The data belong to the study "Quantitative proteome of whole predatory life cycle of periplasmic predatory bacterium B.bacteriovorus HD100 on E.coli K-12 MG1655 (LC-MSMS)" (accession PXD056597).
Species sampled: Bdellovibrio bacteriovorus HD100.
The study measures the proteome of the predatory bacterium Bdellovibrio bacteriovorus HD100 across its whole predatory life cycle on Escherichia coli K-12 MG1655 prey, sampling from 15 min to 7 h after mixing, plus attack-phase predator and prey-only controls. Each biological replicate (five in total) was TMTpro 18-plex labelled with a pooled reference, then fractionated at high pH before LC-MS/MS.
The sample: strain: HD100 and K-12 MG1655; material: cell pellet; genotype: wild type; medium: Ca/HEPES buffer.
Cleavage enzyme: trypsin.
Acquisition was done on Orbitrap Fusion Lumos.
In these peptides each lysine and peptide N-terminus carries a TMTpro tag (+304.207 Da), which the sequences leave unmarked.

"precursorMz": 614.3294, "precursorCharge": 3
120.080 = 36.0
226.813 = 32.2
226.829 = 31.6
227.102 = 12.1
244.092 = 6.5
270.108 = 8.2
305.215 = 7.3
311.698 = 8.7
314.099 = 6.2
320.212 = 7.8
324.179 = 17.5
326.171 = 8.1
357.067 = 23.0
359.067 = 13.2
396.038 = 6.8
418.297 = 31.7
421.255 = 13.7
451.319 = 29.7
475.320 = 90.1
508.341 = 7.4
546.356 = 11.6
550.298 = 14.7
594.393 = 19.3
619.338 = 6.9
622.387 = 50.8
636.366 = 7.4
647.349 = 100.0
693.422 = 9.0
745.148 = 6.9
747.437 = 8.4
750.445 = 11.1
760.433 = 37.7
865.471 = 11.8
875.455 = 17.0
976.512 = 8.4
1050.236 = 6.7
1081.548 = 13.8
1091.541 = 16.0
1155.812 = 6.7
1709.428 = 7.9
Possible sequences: {"LGFQDTDLPEVFR": "99%"}
Formula: C78[13C]7H130N18[15N]2O25
Cleavages seen: 10 of 12
Protein match: TIGR04552 family protein (Bd1843, Q6MM05)
Position in protein: 70-82
Marked peaks: y5 647.349, b2 475.320, b3 622.387, y6 760.433, Imm-F 120.080, b1 418.297, a3 594.393, y5^2 324.179, y7 875.455, y9 1091.541, y4 550.298, b7 1081.548, y3 421.255, int(PE) 227.102, b5 865.471, b4 750.445, y8 976.512, int(DLP) 326.171, intact tag 305.215, int(QD) 244.092